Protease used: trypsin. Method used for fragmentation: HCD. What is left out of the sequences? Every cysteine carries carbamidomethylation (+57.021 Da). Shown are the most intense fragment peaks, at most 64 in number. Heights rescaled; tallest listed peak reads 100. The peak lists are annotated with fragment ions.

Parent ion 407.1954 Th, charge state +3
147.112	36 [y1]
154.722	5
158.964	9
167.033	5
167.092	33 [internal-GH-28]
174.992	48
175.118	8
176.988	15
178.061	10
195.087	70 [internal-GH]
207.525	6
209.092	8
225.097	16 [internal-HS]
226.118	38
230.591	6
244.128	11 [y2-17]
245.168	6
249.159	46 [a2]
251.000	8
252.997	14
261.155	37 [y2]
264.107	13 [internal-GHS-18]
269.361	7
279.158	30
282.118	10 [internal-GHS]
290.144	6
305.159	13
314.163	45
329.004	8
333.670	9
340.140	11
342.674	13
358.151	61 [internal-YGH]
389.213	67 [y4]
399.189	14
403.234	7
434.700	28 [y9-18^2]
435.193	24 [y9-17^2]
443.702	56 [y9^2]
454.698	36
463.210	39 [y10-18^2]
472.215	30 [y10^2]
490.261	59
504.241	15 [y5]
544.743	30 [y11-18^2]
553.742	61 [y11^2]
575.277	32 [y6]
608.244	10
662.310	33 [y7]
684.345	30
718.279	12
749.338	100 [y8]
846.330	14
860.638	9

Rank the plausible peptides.
LYGHSSADGANK, probability 0.99

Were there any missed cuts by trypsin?
It has none.

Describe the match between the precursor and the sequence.
theoretical_mz=407.1949; error=+1.2 ppm.

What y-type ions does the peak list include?
y1, y2, y4, y5, y6, y7, y8, y9, y10 and y11.

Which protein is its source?
2-oxoisovalerate dehydrogenase subunit alpha (B9G79_13735, A0A1Z3NAT5, Bdellovibrio bacteriovorus), residues 299 to 310 (not unique: other genes encoding it, 3).